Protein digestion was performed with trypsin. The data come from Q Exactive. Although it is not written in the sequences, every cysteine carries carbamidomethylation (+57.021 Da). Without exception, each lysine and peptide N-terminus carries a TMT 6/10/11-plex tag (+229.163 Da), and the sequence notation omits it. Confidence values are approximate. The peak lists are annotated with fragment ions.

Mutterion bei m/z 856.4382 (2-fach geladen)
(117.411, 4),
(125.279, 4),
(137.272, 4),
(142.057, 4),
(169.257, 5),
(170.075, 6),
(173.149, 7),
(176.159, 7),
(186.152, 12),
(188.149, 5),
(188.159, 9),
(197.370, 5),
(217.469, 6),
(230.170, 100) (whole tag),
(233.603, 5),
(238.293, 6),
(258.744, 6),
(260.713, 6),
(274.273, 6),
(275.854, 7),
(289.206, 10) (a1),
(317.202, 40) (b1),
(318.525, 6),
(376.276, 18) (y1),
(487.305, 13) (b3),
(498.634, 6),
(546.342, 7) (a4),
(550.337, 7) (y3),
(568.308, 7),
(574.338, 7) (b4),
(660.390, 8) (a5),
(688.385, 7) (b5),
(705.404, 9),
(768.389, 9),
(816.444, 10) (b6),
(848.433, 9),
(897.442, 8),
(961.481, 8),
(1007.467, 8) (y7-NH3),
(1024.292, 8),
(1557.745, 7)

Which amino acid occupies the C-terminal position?
Lysine, K.

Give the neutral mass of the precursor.
1710.862 Da, where the mass equals 2 times (m/z − 1.00728).

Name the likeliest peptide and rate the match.
1. SLGSNQECGSSK, probability 99%

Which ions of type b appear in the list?
b1, b3, b4, b5 and b6.

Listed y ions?
y1 and y3.